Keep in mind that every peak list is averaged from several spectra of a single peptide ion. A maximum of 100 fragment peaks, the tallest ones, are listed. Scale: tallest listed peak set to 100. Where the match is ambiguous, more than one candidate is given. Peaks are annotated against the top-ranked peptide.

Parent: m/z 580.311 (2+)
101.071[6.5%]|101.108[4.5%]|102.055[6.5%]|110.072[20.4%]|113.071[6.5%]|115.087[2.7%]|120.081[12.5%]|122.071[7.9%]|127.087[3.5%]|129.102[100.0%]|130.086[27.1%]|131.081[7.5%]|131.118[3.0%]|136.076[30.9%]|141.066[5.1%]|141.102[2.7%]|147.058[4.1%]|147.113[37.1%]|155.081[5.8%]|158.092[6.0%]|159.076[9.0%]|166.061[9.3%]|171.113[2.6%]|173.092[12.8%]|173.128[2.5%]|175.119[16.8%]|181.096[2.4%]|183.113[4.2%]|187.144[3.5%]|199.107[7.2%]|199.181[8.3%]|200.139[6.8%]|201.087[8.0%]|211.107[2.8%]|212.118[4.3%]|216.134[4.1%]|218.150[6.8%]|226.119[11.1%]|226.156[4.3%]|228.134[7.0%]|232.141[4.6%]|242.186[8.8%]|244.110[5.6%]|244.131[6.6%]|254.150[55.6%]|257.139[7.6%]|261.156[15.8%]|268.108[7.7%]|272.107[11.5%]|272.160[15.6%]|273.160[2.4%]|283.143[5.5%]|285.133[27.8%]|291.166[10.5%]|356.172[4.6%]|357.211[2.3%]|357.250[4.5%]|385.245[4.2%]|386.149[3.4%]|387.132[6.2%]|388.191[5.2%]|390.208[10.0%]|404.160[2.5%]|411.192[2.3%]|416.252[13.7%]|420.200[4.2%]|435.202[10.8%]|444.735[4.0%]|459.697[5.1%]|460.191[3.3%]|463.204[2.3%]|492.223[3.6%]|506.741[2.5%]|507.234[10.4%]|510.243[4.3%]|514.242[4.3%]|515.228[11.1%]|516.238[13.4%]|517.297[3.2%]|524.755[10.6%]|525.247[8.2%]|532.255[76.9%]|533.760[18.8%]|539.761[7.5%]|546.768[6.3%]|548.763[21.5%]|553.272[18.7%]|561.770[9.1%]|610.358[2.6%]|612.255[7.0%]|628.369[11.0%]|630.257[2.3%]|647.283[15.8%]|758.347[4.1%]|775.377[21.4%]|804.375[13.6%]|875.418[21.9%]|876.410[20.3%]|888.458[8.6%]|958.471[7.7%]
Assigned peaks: 129.102 -> y1-H2O | 532.255 -> y4 | 254.150 -> b3-H2O | 147.113 -> y1 | 130.086 -> y1-NH3 | 775.377 -> y6 | 647.283 -> y5 | 261.156 -> y2 | 272.160 -> b3 | 515.228 -> y4-NH3 | 628.369 -> b6 | 435.202 -> y3 | 159.076 -> b2 | 888.458 -> y7 | 131.081 -> a2 | 244.131 -> y2-NH3 | 387.132 -> DPC[Propionamide] internal | 388.191 -> y6(2+) | 141.066 -> b2-H2O | 101.108 -> immonium K | 357.250 -> a4 | 514.242 -> y4-H2O | 385.245 -> b4 | 758.347 -> y6-NH3 | 444.735 -> y7(2+) | 386.149 -> PC[Propionamide]N internal | 610.358 -> b6-H2O | 273.160 -> b3 13C | 357.211 -> IKD internal | 630.257 -> y5-NH3
Peptide: GTLIKDPC[Propionamide]NK (firm, 99%)
Backbone bonds with an ion: 8 of 9; Taxon: Escherichia coli

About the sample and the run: Sample organism: Escherichia coli. Fragment ions were generated by HCD.